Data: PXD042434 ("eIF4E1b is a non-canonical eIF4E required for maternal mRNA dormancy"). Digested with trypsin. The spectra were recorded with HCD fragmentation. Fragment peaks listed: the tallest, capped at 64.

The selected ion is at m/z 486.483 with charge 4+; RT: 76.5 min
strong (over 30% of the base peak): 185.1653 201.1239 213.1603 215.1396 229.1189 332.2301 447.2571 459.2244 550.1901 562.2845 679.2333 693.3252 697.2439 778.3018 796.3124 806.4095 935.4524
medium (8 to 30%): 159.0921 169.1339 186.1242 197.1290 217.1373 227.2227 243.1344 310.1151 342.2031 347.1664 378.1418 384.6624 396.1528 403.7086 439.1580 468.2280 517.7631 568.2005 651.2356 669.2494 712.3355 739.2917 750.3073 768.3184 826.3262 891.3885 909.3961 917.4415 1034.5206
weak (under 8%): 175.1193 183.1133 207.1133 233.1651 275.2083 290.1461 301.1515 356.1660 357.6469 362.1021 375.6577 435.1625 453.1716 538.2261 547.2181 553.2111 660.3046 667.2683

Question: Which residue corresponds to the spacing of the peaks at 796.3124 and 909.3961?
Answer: Subtraction gives 113.0837, which matches the residue mass of leucine or isoleucine (L/I) (113.0841).

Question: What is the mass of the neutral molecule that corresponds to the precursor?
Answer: Computed: 1941.903 Da. Method: (m/z − 1.00728) × 4.

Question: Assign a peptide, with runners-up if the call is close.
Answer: EEHGDEVLVELMDN[Deamidated]GKK
Probability correct: 99%
Other candidates: none in contention

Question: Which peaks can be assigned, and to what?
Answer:
| m/z | ion |
|---|---|
| 185.17 | int(VL-CO) |
| 186.12 | int(GK) |
| 201.12 | int(EV-CO) |
| 213.16 | int(VL) |
| 215.14 | int(EL-CO) |
| 229.12 | int(EV) |
| 243.13 | int(EL) |
| 275.21 | y2 |
| 301.15 | int(N[Deamidated]GK) |
| 310.12 | int(HGD) |
| 332.23 | y3 |
| 342.20 | int(EVL) |
| 347.17 | y6 2+ |
| 362.10 | int(MDN[Deamidated]) |
| 378.14 | b3-H2O |
| 396.15 | b3 |
| 403.71 | y7 2+ |
| 435.16 | b4-H2O |
| 439.16 | int(EHGD) |
| 447.26 | y4 |
| 453.17 | b4 |
| 459.22 | y8-H2O 2+ |
| 468.23 | y8 2+ |
| 517.76 | y9 2+ |
| 550.19 | b5-H2O |
| 562.28 | y5 |
| 568.20 | b5 |
| 669.25 | a6 |
| 679.23 | b6-H2O |
| 693.33 | y6 |
| 697.24 | b6 |
| 768.32 | a7 |
| 778.30 | b7-H2O |
| 796.31 | b7 |
| 806.41 | y7 |
| 891.39 | b8-H2O |
| 909.40 | b8 |
| 917.44 | y8-H2O |
| 935.45 | y8 |
| 1034.52 | y9 |

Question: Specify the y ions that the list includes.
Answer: y2, y3, y4, y5, y6, y7, y8 and y9.

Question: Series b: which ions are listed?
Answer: b3, b4, b5, b6, b7 and b8.